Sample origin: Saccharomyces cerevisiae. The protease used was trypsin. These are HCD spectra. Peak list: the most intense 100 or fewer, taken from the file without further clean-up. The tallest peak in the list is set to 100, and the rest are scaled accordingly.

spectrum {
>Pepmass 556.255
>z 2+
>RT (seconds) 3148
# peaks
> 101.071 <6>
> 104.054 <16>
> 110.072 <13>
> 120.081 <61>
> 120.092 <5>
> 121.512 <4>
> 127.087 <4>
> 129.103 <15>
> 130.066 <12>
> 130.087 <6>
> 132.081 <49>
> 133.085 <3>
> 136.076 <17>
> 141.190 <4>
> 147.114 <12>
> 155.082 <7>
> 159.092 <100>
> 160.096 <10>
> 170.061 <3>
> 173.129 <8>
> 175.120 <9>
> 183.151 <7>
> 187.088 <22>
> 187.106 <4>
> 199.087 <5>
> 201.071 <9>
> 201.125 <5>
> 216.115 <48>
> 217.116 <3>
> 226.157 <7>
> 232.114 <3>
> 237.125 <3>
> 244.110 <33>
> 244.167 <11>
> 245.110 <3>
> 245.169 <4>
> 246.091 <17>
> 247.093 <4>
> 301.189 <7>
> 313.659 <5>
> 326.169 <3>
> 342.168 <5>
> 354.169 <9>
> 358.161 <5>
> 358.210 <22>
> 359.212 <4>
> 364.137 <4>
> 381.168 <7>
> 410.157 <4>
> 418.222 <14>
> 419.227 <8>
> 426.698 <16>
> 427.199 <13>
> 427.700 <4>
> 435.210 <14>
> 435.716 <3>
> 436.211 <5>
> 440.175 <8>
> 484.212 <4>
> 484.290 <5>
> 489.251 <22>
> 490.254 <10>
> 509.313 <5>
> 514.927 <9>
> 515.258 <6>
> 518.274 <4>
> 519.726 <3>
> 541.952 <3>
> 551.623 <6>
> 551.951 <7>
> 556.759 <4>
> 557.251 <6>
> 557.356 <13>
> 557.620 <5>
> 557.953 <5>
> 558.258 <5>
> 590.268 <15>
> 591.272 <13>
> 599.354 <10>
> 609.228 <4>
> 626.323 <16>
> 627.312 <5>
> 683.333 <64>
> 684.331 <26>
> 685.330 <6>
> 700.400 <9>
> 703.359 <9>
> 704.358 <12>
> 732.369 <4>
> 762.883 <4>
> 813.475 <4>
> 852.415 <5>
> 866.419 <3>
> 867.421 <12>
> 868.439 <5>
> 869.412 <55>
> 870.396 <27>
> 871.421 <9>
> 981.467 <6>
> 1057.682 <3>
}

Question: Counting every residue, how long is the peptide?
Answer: Number of residues: 9.

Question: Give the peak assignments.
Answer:
175.12	y1 +R
418.22	y3 +WG
590.27	y5 +GD
703.36	y6 +L
866.42	y7 +Y
246.09	b2 +MN
381.17	a3
104.05	immonium M
136.08	immonium Y
159.09	immonium W
160.10	immonium W iso1
247.09	b2 iso1
419.23	y3 iso1

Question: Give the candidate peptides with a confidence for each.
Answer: MNYLGDWGR
Assignment confidence: 0.98
Not ruled out: -

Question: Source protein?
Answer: Arginine--tRNA ligase, mitochondrial (MSR1, P38714), residues 222 to 230.